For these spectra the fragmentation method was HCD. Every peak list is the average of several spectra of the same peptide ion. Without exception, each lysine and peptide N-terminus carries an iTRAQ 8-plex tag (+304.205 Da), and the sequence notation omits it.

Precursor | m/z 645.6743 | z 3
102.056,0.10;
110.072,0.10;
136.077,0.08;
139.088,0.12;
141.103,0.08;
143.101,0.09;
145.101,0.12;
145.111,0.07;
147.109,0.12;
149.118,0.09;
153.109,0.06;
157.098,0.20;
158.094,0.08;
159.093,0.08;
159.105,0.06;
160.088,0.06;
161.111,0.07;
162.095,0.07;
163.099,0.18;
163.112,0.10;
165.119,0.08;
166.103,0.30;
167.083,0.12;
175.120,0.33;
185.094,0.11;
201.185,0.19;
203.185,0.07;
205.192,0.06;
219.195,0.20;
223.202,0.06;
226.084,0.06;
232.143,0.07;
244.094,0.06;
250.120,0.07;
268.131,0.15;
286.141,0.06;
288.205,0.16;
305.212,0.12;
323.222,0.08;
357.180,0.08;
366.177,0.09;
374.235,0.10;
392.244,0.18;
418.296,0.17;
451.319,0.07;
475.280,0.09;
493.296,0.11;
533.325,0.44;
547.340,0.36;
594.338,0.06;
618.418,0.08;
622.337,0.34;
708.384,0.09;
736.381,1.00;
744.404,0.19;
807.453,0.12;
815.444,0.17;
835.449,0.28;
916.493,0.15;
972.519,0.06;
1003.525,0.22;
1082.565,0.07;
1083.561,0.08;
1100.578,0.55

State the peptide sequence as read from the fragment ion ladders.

The precursor m/z of 645.6743 at charge 3+ translates to a neutral mass of 1934.001 Da.

Here is the y series, read from the C-terminus and starting from water plus a proton (19.018):
y1 175.120: +156.102 = R
y2 288.205: +113.085 = L/I
y 744.404: +456.199 = an open gap
y 815.444: +71.040 = A
y 916.493: +101.049 = T
y 1003.525: +87.032 = S
y 1100.578: +97.053 = P
Whole peptide (MH+) minus the last y ion: 834.43 = an open gap

The b ions, taken from the N-terminus, build up from a proton (1.007):
b1 392.244: +391.237 = S with the terminal +304.21
b2 493.296: +101.052 = T
b3 622.337: +129.041 = E
b4 736.381: +114.044 = N
b5 835.449: +99.068 = V

Partial sequence: STENVPSTA{456.199}LR. Mass does not tell L from I, so L stands for either.

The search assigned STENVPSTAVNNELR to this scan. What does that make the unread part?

VNNE weighs 456.197, for the gap of 456.199.
Peptide mass: 1934.001 Da (calculated).

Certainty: confident
Peak annotations:
- immonium E, 102.056
- int. PS-CO, 157.098
- y1-NH3+, 158.094
- int. PS-H2O, 167.083
- y1+, 175.120
- int. PS, 185.094
- int. EN-H2O, 226.084
- int. EN, 244.094
- int. PST-H2O, 268.131
- int. PST, 286.141
- y2+, 288.205
- whole tag, 305.212
- int. NEL, 357.180
- b1+, 392.244
- b2-H2O+, 475.280
- b2+, 493.296
- a3+, 594.338
- b3+, 622.337
- a4+, 708.384
- b4+, 736.381
- y6+, 744.404
- a5+, 807.453
- y7+, 815.444
- b5+, 835.449
- y8+, 916.493
- y9+, 1003.525
- y10-H2O+, 1082.565
- y10-NH3+, 1083.561
- y10+, 1100.578